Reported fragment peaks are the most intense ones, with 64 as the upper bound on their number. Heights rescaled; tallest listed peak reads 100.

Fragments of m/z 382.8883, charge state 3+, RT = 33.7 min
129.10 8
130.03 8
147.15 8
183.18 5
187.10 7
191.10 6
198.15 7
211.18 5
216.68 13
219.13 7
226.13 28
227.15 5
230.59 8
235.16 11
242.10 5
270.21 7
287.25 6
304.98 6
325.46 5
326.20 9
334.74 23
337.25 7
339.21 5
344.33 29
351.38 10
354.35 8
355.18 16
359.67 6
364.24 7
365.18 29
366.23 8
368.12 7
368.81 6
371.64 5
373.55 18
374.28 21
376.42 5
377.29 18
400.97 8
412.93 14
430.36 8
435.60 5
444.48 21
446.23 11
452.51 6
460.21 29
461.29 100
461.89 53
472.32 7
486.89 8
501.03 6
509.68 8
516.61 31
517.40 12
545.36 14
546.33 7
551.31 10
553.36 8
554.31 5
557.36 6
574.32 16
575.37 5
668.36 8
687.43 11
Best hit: PQPHIQWLK
Est. probability: 0.99
Other possibilities: nothing close
PTMs: none
Chemical formula: C55H83N15O12
Bond coverage: 7 of 8
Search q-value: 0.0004
Observed mass: 1145.643 Da
Explained peaks:
461.29: y7²⁺
344.33: y5²⁺
460.21: b4
226.13: b2
444.48: b7²⁺
574.32: y4
412.93: y6²⁺
687.43: y5
446.23: y3
351.38: b6²⁺
147.15: y1
129.10: y1-H2O
230.59: b4²⁺
198.15: a2
287.25: b5²⁺
575.37: y4 M+1

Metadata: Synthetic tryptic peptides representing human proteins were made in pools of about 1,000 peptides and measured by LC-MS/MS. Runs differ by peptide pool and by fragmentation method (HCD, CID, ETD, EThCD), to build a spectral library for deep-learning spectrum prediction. Experimental condition: run type: standard; material: synthetic tryptic peptide pool. The measurements used Orbitrap Fusion ETD as the mass spectrometer and CID for fragmentation. MS2 resolution: low (0.5 m/z tolerance). The peptides are synthetic standards.